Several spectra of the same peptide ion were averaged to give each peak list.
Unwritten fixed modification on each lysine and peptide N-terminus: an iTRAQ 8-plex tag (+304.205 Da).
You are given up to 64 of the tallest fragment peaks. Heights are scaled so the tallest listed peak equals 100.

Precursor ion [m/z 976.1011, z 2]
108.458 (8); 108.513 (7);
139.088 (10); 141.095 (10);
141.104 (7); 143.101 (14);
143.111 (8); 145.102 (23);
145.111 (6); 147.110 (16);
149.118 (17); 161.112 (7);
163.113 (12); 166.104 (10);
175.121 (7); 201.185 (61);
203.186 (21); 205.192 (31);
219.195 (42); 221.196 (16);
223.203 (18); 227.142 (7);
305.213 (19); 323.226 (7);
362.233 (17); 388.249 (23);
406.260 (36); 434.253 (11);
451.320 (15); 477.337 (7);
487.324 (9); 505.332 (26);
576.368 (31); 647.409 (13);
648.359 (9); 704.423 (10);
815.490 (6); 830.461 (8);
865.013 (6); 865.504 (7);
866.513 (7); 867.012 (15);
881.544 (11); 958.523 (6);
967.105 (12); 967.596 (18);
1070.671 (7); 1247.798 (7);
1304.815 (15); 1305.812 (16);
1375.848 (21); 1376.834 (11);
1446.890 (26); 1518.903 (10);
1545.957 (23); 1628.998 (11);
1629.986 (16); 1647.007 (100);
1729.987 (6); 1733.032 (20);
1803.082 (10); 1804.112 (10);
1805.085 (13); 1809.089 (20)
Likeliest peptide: TVAAGPLRPLGYK, probability 99%
Mods: only the fixed ones | Matched intensity: 32% | Backbone bonds with an ion: 7 of 12 | Protein: Fructoselysine 6-phosphate deglycase (frlB, P0AC00) | Position in protein: 213-225 | Taxon: Escherichia coli | Residues the ladder does not order: P6-R8, P9-Y12
Peak annotations: [(305.213, "whole tag"), (406.260, "b1"), (451.320, "y1"), (477.337, "a2"), (487.324, "b2-H2O"), (505.332, "b2"), (576.368, "b3"), (647.409, "b4"), (704.423, "b5"), (881.544, "y5"), (967.105, "precursor-H2O^2"), (967.596, "precursor-NH3^2"), (1070.671, "b8"), (1247.798, "y8"), (1304.815, "y9"), (1305.812, "y9 isotope"), (1375.848, "y10"), (1376.834, "y10 isotope"), (1446.890, "y11"), (1545.957, "y12")]

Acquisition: organism=Escherichia coli. Acquired with HCD fragmentation.